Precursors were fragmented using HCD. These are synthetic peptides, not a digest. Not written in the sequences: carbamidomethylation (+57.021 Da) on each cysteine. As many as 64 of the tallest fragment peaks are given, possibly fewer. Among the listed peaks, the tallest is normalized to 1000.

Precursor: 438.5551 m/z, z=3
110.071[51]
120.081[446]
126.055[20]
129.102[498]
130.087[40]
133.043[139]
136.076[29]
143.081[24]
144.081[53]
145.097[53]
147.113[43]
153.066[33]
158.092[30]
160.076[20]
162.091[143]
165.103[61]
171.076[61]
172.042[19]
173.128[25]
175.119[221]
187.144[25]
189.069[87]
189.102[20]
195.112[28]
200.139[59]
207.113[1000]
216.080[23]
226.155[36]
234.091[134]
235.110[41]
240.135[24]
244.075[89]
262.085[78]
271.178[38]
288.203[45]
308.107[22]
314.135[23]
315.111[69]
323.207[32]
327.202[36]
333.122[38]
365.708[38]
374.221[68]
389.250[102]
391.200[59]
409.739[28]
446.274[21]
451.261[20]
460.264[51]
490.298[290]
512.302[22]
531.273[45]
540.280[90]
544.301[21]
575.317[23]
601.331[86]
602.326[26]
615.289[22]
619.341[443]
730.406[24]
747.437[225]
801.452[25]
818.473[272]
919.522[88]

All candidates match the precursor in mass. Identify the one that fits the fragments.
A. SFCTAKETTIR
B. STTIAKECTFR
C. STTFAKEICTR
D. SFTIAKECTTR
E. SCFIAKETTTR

A

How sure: very strong
Ions assigned: 120.081: imm. F, 133.043: imm. C(cam), 158.092: y1-NH3+, 175.119: y1+, 200.139: int. AK, 207.113: a2+, 234.091: int. CT-CO, 235.110: b2+, 244.075: int. CT-H2O, 262.085: int. CT, 271.178: y2-NH3+, 288.203: y2+, 308.107: int. FC, 315.111: int. CTA-H2O, 333.122: int. CTA, 365.708: y6-NH3++, 374.221: y6++, 389.250: y3+, 409.739: y7++, 451.261: y8-H2O++, 460.264: y8++, 490.298: y4+, 531.273: y9-H2O++, 540.280: y9++, 601.331: y5-H2O+, 619.341: y5+, 730.406: y6-NH3+, 747.437: y6+, 801.452: y7-NH3+, 818.473: y7+, 919.522: y8+